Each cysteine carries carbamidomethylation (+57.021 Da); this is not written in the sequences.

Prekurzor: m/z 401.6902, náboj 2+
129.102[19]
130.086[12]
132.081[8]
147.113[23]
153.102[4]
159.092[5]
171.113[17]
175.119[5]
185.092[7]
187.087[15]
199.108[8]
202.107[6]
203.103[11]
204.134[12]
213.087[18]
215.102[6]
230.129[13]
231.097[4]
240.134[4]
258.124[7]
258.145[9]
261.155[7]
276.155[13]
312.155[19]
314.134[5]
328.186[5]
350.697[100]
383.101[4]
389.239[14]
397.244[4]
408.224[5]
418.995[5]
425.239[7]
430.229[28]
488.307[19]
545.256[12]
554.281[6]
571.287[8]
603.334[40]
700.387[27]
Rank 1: AWDPEGK
Conf.: 98%
Alternatives: none
Molecular formula: C36H51N9O12; Calculated monoisotopic mass: 801.3657 Da; Intensity explained: 24%; Backbone bonds with an ion: 4 of 6; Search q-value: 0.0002; Protein's organism: Phaffia rhodozyma; Residues the ladder does not order: A1-W2, P4-E5
Explained peaks: 129.102 [y1-H2O], 130.086 [y1-NH3], 147.113 [y1], 159.092 [immonium W], 204.134 [y2], 230.129 [a2], 258.124 [b2], 430.229 [y4], 545.256 [y5]
Probably co-isolated: TPDVLEK (2+, m/z 401.22): 199.108 [b2], 276.155 [y2], 314.134 [b3], 389.239 [y3], 488.307 [y4], 603.334 [y5], 700.387 [y6]

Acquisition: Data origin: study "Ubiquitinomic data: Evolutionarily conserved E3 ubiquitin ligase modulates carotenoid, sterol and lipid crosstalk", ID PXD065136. Derived from Phaffia rhodozyma. Sample conditions: strain: CBS 6938; genotype: wild type; material: cells; time: 12 h culture; extract: K-ε-GG ubiquitin remnant peptide enrichment. Peptides were produced with trypsin as the protease. Instrument used: Q Exactive HF-X. Fragmentation used: HCD.